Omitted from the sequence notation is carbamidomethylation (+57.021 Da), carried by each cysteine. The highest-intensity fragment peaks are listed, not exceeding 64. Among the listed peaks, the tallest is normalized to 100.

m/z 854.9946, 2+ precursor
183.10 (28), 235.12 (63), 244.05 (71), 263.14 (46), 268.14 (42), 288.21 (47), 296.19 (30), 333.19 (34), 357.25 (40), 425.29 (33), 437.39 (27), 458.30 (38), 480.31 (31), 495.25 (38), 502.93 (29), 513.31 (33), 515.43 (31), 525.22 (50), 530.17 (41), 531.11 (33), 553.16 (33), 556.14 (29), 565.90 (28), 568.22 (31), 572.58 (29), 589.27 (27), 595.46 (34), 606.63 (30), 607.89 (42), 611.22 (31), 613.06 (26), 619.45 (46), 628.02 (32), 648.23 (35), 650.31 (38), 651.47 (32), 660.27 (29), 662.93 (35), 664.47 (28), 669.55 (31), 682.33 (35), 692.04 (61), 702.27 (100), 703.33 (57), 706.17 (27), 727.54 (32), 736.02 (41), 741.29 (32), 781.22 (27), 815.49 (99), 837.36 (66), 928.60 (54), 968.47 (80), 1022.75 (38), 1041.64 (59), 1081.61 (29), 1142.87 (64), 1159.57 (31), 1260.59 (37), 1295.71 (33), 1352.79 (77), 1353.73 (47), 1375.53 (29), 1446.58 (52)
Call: ENLPLTLLLGDVNGLK
Certainty: very strong
Modified residues: none
Chemical formula: C77H133N19O24
Error: -1.4 ppm
Share of listed intensity explained: 27%
Observed mass: 1707.975 Da
Order taken from the database: E1-N2, P4-L5, G10-K16
Peak labels:
183.10 28 unassigned
235.12 63 unassigned
244.05 71 b2
263.14 46 unassigned
268.14 42 unassigned
288.21 47 unassigned
296.19 30 unassigned
333.19 34 unassigned
357.25 40 b3
425.29 33 unassigned
437.39 27 unassigned
458.30 38 unassigned
480.31 31 unassigned
495.25 38 unassigned
502.93 29 unassigned
513.31 33 unassigned
515.43 31 unassigned
525.22 50 unassigned
530.17 41 unassigned
531.11 33 unassigned
553.16 33 unassigned
556.14 29 unassigned
565.90 28 unassigned
568.22 31 unassigned
572.58 29 unassigned
589.27 27 unassigned
595.46 34 unassigned
606.63 30 unassigned
607.89 42 unassigned
611.22 31 unassigned
613.06 26 unassigned
619.45 46 unassigned
628.02 32 unassigned
648.23 35 unassigned
650.31 38 b6-H2O
651.47 32 unassigned
660.27 29 unassigned
662.93 35 unassigned
664.47 28 unassigned
669.55 31 unassigned
682.33 35 unassigned
692.04 61 unassigned
702.27 100 y7
703.33 57 y7 isotope
706.17 27 unassigned
727.54 32 unassigned
736.02 41 unassigned
741.29 32 unassigned
781.22 27 unassigned
815.49 99 y8
837.36 66 unassigned
928.60 54 y9
968.47 80 unassigned
1022.75 38 unassigned
1041.64 59 y10
1081.61 29 unassigned
1142.87 64 y11
1159.57 31 unassigned
1260.59 37 unassigned
1295.71 33 unassigned
1352.79 77 y13
1353.73 47 y13 isotope
1375.53 29 unassigned
1446.58 52 unassigned

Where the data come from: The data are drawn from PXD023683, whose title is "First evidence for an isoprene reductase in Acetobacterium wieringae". Conditions of this sample: organism: enrichment culture (Acetobacterium wieringae and Comamonas sp.); material: cells; medium: H2/bicarbonate minimal medium; treatment: isoprene; time: 10 days. The proteins underwent trypsin digestion. Acquisition: HCD on Orbitrap Fusion Lumos. Fragment m/z values are accurate only to about 0.5.